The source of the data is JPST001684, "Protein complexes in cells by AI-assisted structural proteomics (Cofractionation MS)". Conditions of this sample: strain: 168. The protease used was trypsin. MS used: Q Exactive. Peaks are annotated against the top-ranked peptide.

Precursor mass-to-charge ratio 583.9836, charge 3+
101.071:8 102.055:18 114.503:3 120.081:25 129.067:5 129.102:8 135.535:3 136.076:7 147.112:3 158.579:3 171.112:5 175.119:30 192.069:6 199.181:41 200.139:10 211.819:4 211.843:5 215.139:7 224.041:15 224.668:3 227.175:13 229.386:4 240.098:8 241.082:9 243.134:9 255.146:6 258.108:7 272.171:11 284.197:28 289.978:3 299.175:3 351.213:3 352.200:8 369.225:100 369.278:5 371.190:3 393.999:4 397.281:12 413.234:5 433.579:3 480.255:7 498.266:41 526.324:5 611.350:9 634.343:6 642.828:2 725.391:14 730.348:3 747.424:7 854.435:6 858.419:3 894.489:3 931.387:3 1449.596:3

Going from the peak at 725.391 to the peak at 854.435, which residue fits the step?
The difference is 129.044, which corresponds to glutamate (E), residue mass 129.043.

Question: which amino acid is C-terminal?
Arginine, i.e. R.

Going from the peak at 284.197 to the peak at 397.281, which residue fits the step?
Delta = 113.084; match: leucine or isoleucine (L/I) (residue mass 113.084).

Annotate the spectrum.
175.12 y1, 272.17 y2, 369.23 y3, 498.27 y4, 611.35 y5, 725.39 y6, 854.44 y7, 227.18 b2, 284.20 b3, 397.28 b4, 255.15 y2-NH3, 351.21 y3-H2O, 352.20 y3-NH3, 480.26 y4-H2O, 199.18 a2, 171.11 internal IG, 215.14 internal LE-CO, 240.10 internal EQ-H2O, 243.13 internal LE, 258.11 internal EQ, 371.19 internal LEQ, 101.07 immonium Q, 102.06 immonium E

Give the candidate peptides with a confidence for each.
{"IIGLLEQEENIEPPR": 0.99}

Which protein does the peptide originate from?
Septum site-determining protein MinD (minD, Q01464), residues 156 to 170.